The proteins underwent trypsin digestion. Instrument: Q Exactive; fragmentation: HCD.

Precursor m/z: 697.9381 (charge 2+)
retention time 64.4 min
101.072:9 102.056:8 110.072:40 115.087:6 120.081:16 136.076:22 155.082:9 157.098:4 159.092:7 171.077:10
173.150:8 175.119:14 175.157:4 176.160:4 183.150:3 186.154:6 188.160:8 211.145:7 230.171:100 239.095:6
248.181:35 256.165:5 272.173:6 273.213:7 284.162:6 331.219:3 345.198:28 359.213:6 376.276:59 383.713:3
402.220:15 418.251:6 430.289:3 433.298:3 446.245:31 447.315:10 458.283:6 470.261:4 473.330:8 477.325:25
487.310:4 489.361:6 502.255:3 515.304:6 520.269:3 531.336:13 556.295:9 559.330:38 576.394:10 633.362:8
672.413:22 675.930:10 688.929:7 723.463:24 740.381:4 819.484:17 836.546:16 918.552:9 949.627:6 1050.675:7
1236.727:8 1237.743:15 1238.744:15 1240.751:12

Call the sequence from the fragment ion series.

The precursor has m/z 697.9381 and charge 2+, which gives a neutral mass of 1393.862 Da.

y series | from C-terminus | start H2O + H+ (19.018):
y1 376.276: +357.258 = K(+229.16)
y2 477.325: +101.049 = T
y3 576.394: +99.069 = V
y4 723.463: +147.069 = F
y5 836.546: +113.083 = L/I
y6 949.627: +113.081 = L/I
y7 1050.675: +101.048 = T
Subtracting the last y ion from MH+: 344.19 = D with the terminal +229.16

Here is the b series, read from the N-terminus and starting from a proton (1.007):
b1 345.198: +344.191 = D with the terminal +229.16
b2 446.245: +101.047 = T
b3 559.330: +113.085 = L/I
b4 672.413: +113.083 = L/I
b5 819.484: +147.071 = F
b6 918.552: +99.068 = V
What is left from the last b ion to MH+ less water: 458.31 = a gap that fits K(+229.16) + T (order open)

The matched peptide reads (+229.16)-DTIIFVTK(+229.16) and has a calculated mass of 1393.859 Da. The mass differences alone cannot distinguish L from I.

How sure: secure
Annotated peaks: Imm-F 120.081 | tag ion 230.171 | b1 345.198 | y1 376.276 | a2 418.251 | b2 446.245 | y2 477.325 | a3 531.336 | b3 559.330 | y3 576.394 | b4 672.413 | p-H2O^2 688.929 | y4 723.463 | b5 819.484 | y5 836.546 | b6 918.552 | y6 949.627 | y7 1050.675